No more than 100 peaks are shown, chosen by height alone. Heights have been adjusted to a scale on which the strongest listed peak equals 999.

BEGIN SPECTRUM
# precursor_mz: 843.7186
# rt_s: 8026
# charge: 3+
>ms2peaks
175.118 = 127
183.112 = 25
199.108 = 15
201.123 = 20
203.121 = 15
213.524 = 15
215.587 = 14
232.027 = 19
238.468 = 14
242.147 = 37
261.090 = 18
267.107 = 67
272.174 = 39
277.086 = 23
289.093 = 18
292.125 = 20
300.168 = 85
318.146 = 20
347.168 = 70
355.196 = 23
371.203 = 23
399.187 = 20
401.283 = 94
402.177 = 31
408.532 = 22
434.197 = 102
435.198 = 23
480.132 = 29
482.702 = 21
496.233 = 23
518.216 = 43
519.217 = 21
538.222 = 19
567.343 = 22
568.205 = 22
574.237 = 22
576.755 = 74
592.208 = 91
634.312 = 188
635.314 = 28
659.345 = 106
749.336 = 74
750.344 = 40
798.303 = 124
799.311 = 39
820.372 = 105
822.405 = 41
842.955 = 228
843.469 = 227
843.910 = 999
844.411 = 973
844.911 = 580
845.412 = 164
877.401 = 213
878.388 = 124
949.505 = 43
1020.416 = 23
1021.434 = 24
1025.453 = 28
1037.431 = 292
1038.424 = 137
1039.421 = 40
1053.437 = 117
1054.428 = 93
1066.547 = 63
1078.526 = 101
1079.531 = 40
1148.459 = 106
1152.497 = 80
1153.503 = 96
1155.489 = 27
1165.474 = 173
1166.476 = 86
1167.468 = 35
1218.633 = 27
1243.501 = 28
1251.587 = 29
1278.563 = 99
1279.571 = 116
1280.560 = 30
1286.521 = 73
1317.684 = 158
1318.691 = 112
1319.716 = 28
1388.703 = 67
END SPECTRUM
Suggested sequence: VMEM(ox)YQPSAVVLQC(cam)GADSLSGDR
Conf.: 0.55
Next best: VM(ox)EMYQPSAVVLQC(cam)GADSLSGDR (prob. 0.40)
Positional isomers that this scan does not fully resolve.
Organism: Homo sapiens
Measured neutral mass: 2528.134 Da
Peak labels under the best match: 175.118 y1, 183.112 internal SL-H2O, 201.123 internal SL, 203.121 a2, 242.147 internal LQ, 261.090 internal ME, 277.086 internal EM(ox), 289.093 internal QC(cam), 292.125 internal YQ, 347.168 y3, 355.196 internal PSAV, 402.177 y8-NH3++, 434.197 y4, 435.198 y4 iso1, 567.343 internal PSAVVL, 568.205 internal EM(ox)YQ, 574.237 y11-H2O++, 634.312 y6, 635.314 y6 iso1, 749.336 y7, 750.344 y7 iso1, 798.303 b6, 799.311 b6 iso1, 820.372 y8, 877.401 y9, 1020.416 y10-NH3, 1037.431 y10, 1053.437 b9, 1148.459 y11-NH3, 1152.497 b10, 1153.503 b10 iso1, 1165.474 y11, 1166.476 y11 iso1, 1251.587 b11, 1278.563 y12, 1279.571 y12 iso1

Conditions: The sample material stems from Homo sapiens. Digested with trypsin. How were the ions fragmented? By HCD.